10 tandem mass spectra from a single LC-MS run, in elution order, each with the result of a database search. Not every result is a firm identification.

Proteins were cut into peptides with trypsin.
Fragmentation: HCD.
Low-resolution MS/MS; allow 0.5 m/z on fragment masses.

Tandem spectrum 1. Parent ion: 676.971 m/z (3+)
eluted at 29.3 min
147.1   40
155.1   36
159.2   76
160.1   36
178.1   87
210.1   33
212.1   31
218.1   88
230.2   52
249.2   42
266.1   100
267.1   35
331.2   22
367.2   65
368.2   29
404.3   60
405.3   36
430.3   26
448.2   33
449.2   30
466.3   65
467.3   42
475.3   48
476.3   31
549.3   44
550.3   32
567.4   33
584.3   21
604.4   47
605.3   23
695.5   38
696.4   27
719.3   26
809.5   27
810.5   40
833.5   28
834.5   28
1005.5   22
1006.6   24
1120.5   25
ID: HQTVTQNTNGN[Deamidated]NDEAWAK (45%) or HQTVTQNTNGNN[Deamidated]DEAWAK (30%) or HQTVTQNTN[Deamidated]GNNDEAWAK (20%)
Positional isomers that this scan does not fully resolve.
Ions assigned (first sequence):
147.1   40 "y1"
155.1   36 "?"
159.2   76 "W immonium"
160.1   36 "?"
178.1   87 "?"
210.1   33 "?"
212.1   31 "?"
218.1   88 "y2"
230.2   52 "?"
249.2   42 "b2-NH3"
266.1   100 "b2"
267.1   35 "?"
331.2   22 "?"
367.2   65 "b3"
368.2   29 "?"
404.3   60 "y3"
405.3   36 "?"
430.3   26 "?"
448.2   33 "?"
449.2   30 "?"
466.3   65 "b4"
467.3   42 "?"
475.3   48 "y4"
476.3   31 "?"
549.3   44 "b5-H2O"
550.3   32 "?"
567.4   33 "b5"
584.3   21 "?"
604.4   47 "y5"
605.3   23 "y5 13C"
695.5   38 "b6"
696.4   27 "?"
719.3   26 "y6"
809.5   27 "b7"
810.5   40 "?"
833.5   28 "y7"
834.5   28 "?"
1005.5   22 "y9"
1006.6   24 "b9-H2O"
1120.5   25 "?"

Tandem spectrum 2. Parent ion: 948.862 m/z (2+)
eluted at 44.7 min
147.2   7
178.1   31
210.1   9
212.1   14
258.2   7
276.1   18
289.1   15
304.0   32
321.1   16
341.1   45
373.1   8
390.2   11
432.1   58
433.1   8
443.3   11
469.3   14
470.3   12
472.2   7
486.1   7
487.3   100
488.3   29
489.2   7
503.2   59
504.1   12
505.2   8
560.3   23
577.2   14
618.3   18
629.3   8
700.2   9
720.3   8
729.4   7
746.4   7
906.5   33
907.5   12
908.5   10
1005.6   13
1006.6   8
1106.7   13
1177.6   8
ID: C[Carbamidomethyl]C[Carbamidomethyl]Q[Ammonia-loss]AGC[Carbamidomethyl]ATVC[Carbamidomethyl]QMPNEK (75%)
Ions assigned:
147.2   7 "y1"
178.1   31 "?"
210.1   9 "?"
212.1   14 "?"
258.2   7 "y2-H2O"
276.1   18 "y2"
289.1   15 "?"
304.0   32 "?"
321.1   16 "b2"
341.1   45 "?"
373.1   8 "y3-NH3"
390.2   11 "y3"
432.1   58 "b3"
433.1   8 "b3 13C"
443.3   11 "?"
469.3   14 "y4-H2O"
470.3   12 "?"
472.2   7 "?"
486.1   7 "b4-NH3"
487.3   100 "y4"
488.3   29 "y4 13C"
489.2   7 "?"
503.2   59 "b4"
504.1   12 "b4 13C"
505.2   8 "?"
560.3   23 "b5"
577.2   14 "?"
618.3   18 "y5"
629.3   8 "?"
700.2   9 "?"
720.3   8 "b6"
729.4   7 "y6-NH3"
746.4   7 "y6"
906.5   33 "y7"
907.5   12 "y7 13C"
908.5   10 "?"
1005.6   13 "y8"
1006.6   8 "y8 13C"
1106.7   13 "y9"
1177.6   8 "y10"

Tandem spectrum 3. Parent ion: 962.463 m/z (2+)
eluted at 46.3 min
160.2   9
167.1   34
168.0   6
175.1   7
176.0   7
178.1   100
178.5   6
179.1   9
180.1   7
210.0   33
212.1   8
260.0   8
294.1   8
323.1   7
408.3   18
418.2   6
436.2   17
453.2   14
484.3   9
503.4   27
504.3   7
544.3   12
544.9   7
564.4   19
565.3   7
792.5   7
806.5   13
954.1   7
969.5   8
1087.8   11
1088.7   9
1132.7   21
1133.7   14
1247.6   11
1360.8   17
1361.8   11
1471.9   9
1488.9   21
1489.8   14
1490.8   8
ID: [Carbamidomethyl]-LGAHQLDYYSTDTQVR (40%) or LGAH[Carbamidomethyl]QLDYYSTDTQVR (30%)
Positional isomers that this scan does not fully resolve.
Ions assigned (first sequence):
160.2   9 "?"
167.1   34 "?"
168.0   6 "?"
175.1   7 "y1"
176.0   7 "?"
178.1   100 "?"
178.5   6 "?"
179.1   9 "?"
180.1   7 "?"
210.0   33 "b2-H2O"
212.1   8 "?"
260.0   8 "?"
294.1   8 "?"
323.1   7 "?"
408.3   18 "a4"
418.2   6 "b4-H2O"
436.2   17 "b4"
453.2   14 "?"
484.3   9 "?"
503.4   27 "y4"
504.3   7 "y4 13C"
544.3   12 "?"
544.9   7 "?"
564.4   19 "b5"
565.3   7 "b5 13C"
792.5   7 "b7"
806.5   13 "y7"
954.1   7 "?"
969.5   8 "y8"
1087.8   11 "?"
1088.7   9 "?"
1132.7   21 "y9"
1133.7   14 "y9 13C"
1247.6   11 "y10"
1360.8   17 "y11"
1361.8   11 "y11 13C"
1471.9   9 "y12-NH3"
1488.9   21 "y12"
1489.8   14 "y12 13C"
1490.8   8 "?"

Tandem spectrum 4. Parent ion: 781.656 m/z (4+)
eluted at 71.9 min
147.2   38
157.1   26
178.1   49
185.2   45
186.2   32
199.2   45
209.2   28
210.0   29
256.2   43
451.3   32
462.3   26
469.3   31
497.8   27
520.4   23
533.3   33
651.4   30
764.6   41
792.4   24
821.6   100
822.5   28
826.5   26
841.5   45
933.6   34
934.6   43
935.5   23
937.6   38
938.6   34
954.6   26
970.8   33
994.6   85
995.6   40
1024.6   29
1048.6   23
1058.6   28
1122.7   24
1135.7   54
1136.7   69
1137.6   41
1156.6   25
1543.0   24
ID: no confident match

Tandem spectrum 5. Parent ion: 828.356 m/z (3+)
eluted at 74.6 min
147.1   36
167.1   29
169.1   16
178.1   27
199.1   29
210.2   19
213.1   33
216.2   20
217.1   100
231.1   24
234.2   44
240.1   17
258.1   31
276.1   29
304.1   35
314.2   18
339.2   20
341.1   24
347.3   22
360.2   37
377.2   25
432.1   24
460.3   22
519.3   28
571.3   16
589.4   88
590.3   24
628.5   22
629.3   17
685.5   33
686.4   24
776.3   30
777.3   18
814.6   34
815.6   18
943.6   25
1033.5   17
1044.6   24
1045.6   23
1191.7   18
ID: C[Pyro-carbamidomethyl]C[Carbamidomethyl]QSQEQEVC[Carbamidomethyl]FTEEGPALISK (90%)
Ions assigned:
147.1   36 "y1"
167.1   29 "?"
169.1   16 "?"
178.1   27 "?"
199.1   29 "?"
210.2   19 "?"
213.1   33 "?"
216.2   20 "y2-H2O"
217.1   100 "?"
231.1   24 "?"
234.2   44 "y2"
240.1   17 "?"
258.1   31 "?"
276.1   29 "a2"
304.1   35 "b2"
314.2   18 "?"
339.2   20 "?"
341.1   24 "?"
347.3   22 "y3"
360.2   37 "?"
377.2   25 "?"
432.1   24 "b3"
460.3   22 "y4"
519.3   28 "b4"
571.3   16 "?"
589.4   88 "?"
590.3   24 "?"
628.5   22 "y6"
629.3   17 "?"
685.5   33 "y7"
686.4   24 "?"
776.3   30 "b6"
777.3   18 "b6 13C"
814.6   34 "y8"
815.6   18 "y8 13C"
943.6   25 "y9"
1033.5   17 "b8"
1044.6   24 "y10"
1045.6   23 "?"
1191.7   18 "y11"

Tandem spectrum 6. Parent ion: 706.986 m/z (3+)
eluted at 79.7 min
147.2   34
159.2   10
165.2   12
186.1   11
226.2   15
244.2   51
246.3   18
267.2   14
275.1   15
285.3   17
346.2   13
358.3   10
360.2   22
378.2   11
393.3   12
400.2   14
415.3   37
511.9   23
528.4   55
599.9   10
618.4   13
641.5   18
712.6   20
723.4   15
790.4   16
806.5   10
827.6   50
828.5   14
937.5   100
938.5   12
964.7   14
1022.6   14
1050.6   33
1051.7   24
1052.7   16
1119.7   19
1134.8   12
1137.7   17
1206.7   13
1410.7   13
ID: C[Pyro-carbamidomethyl]SFC[Carbamidomethyl]NAVVM[Oxidation]SHGTLYFVK (70%)
Ions assigned:
147.2   34 "y1"
159.2   10 "?"
165.2   12 "?"
186.1   11 "?"
226.2   15 "?"
244.2   51 "?"
246.3   18 "y2"
267.2   14 "?"
275.1   15 "?"
285.3   17 "?"
346.2   13 "?"
358.3   10 "?"
360.2   22 "b3-H2O"
378.2   11 "b3"
393.3   12 "y3"
400.2   14 "?"
415.3   37 "?"
511.9   23 "?"
528.4   55 "y14³⁺"
599.9   10 "y10²⁺"
618.4   13 "?"
641.5   18 "?"
712.6   20 "?"
723.4   15 "b6"
790.4   16 "?"
806.5   10 "?"
827.6   50 "y7"
828.5   14 "y7 13C"
937.5   100 "b16²⁺"
938.5   12 "?"
964.7   14 "y8"
1022.6   14 "?"
1050.6   33 "b9-H2O"
1051.7   24 "?"
1052.7   16 "?"
1119.7   19 "?"
1134.8   12 "?"
1137.7   17 "?"
1206.7   13 "?"
1410.7   13 "?"

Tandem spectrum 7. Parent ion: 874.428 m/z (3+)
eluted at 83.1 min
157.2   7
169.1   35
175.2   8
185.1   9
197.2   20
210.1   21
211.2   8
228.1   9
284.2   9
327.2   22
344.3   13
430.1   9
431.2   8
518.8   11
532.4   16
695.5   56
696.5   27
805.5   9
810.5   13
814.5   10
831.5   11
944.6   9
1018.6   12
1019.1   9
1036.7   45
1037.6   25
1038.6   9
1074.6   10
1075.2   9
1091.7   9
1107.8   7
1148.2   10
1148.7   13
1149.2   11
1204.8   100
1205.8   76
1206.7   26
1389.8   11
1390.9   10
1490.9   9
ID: [Carbamyl]-SPVFLYEDHTGKPAPEDYPLFR (85%)
Ions assigned:
157.2   7 "y1-H2O"
169.1   35 "?"
175.2   8 "y1"
185.1   9 "?"
197.2   20 "?"
210.1   21 "b2-H2O"
211.2   8 "?"
228.1   9 "b2"
284.2   9 "?"
327.2   22 "b3"
344.3   13 "?"
430.1   9 "?"
431.2   8 "?"
518.8   11 "y8²⁺"
532.4   16 "y4"
695.5   56 "y5"
696.5   27 "y5 13C"
805.5   9 "y14-H2O²⁺"
810.5   13 "y6"
814.5   10 "y14²⁺"
831.5   11 "y21³⁺"
944.6   9 "?"
1018.6   12 "?"
1019.1   9 "?"
1036.7   45 "y8"
1037.6   25 "y8 13C"
1038.6   9 "?"
1074.6   10 "y18²⁺"
1075.2   9 "?"
1091.7   9 "?"
1107.8   7 "y9"
1148.2   10 "y19²⁺"
1148.7   13 "?"
1149.2   11 "?"
1204.8   100 "y10"
1205.8   76 "y10 13C"
1206.7   26 "?"
1389.8   11 "y12"
1390.9   10 "y12 13C"
1490.9   9 "y13"

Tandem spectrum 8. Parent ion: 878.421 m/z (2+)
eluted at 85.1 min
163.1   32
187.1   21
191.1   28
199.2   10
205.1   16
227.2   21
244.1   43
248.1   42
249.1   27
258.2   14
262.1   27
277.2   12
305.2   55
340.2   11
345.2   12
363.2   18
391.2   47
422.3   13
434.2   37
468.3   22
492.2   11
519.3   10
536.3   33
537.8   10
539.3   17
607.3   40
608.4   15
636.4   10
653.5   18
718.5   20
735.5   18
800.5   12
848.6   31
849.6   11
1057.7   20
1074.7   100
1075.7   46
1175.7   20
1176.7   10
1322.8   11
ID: [Carbamyl]-FGGEFTPELQANFQK (90%)
Ions assigned:
163.1   32 "a1"
187.1   21 "?"
191.1   28 "b1"
199.2   10 "?"
205.1   16 "?"
227.2   21 "?"
244.1   43 "?"
248.1   42 "b2"
249.1   27 "?"
258.2   14 "y2-NH3"
262.1   27 "?"
277.2   12 "a3"
305.2   55 "b3"
340.2   11 "?"
345.2   12 "?"
363.2   18 "?"
391.2   47 "?"
422.3   13 "y3"
434.2   37 "b4"
468.3   22 "?"
492.2   11 "?"
519.3   10 "y4-NH3"
536.3   33 "y4"
537.8   10 "y9²⁺"
539.3   17 "?"
607.3   40 "y5"
608.4   15 "y5 13C"
636.4   10 "?"
653.5   18 "?"
718.5   20 "y6-NH3"
735.5   18 "y6"
800.5   12 "?"
848.6   31 "y7"
849.6   11 "y7 13C"
1057.7   20 "y9-NH3"
1074.7   100 "y9"
1075.7   46 "y9 13C"
1175.7   20 "y10"
1176.7   10 "y10 13C"
1322.8   11 "y11"

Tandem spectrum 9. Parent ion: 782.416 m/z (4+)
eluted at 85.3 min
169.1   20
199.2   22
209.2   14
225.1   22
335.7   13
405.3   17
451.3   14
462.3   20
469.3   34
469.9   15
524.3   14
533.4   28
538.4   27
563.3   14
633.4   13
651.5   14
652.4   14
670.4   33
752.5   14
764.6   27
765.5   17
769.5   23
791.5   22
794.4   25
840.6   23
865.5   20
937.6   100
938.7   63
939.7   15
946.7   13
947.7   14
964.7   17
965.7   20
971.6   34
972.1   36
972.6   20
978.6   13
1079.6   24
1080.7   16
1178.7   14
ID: LLSHSLLVTLAC[Carbamidomethyl]H[Carbamidomethyl]LPNDFTPAVHASLDK (30%) or LLSHSLLVTLAC[Carbamidomethyl]HLPND[Carbamidomethyl]FTPAVHASLDK (5%)
Positional isomers that this scan does not fully resolve.
Ions assigned (first sequence):
169.1   20 "?"
199.2   22 "a2"
209.2   14 "b2-H2O"
225.1   22 "?"
335.7   13 "y6²⁺"
405.3   17 "?"
451.3   14 "b4"
462.3   20 "y4"
469.3   34 "y9²⁺"
469.9   15 "?"
524.3   14 "?"
533.4   28 "y5"
538.4   27 "b5"
563.3   14 "?"
633.4   13 "b6-H2O"
651.5   14 "b6"
652.4   14 "y6-H2O"
670.4   33 "y6"
752.5   14 "?"
764.6   27 "b7"
765.5   17 "b7 13C"
769.5   23 "y7"
791.5   22 "?"
794.4   25 "?"
840.6   23 "y8"
865.5   20 "?"
937.6   100 "y9"
938.7   63 "y9 13C"
939.7   15 "?"
946.7   13 "b9-H2O"
947.7   14 "?"
964.7   17 "b9"
965.7   20 "?"
971.6   34 "b17²⁺"
972.1   36 "?"
972.6   20 "?"
978.6   13 "?"
1079.6   24 "?"
1080.7   16 "?"
1178.7   14 "?"

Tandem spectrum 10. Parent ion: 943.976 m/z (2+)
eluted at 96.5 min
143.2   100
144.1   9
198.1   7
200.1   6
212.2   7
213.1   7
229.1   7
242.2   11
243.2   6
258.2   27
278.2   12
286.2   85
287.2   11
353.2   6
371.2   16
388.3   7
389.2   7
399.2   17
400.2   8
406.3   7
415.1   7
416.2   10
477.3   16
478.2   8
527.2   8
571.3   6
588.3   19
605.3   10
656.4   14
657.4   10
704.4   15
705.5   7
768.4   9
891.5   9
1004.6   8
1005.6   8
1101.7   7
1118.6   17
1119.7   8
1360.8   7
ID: [Carbamidomethyl]-IDLQEINNWVQAQMK (65%) or [Carbamidomethyl]-LDLQEINNWVQAQMK (5%)
Leucine and isoleucine cannot be told apart here.
Ions assigned (first sequence):
143.2   100 "a1"
144.1   9 "?"
198.1   7 "?"
200.1   6 "?"
212.2   7 "?"
213.1   7 "?"
229.1   7 "?"
242.2   11 "?"
243.2   6 "?"
258.2   27 "a2"
278.2   12 "y2"
286.2   85 "b2"
287.2   11 "?"
353.2   6 "?"
371.2   16 "a3"
388.3   7 "y3-H2O"
389.2   7 "?"
399.2   17 "b3"
400.2   8 "?"
406.3   7 "y3"
415.1   7 "?"
416.2   10 "?"
477.3   16 "y4"
478.2   8 "?"
527.2   8 "b4"
571.3   6 "?"
588.3   19 "y5-NH3"
605.3   10 "y5"
656.4   14 "b5"
657.4   10 "?"
704.4   15 "y6"
705.5   7 "y6 13C"
768.4   9 "?"
891.5   9 "?"
1004.6   8 "y8"
1005.6   8 "?"
1101.7   7 "y9-NH3"
1118.6   17 "y9"
1119.7   8 "y9 13C"
1360.8   7 "y11"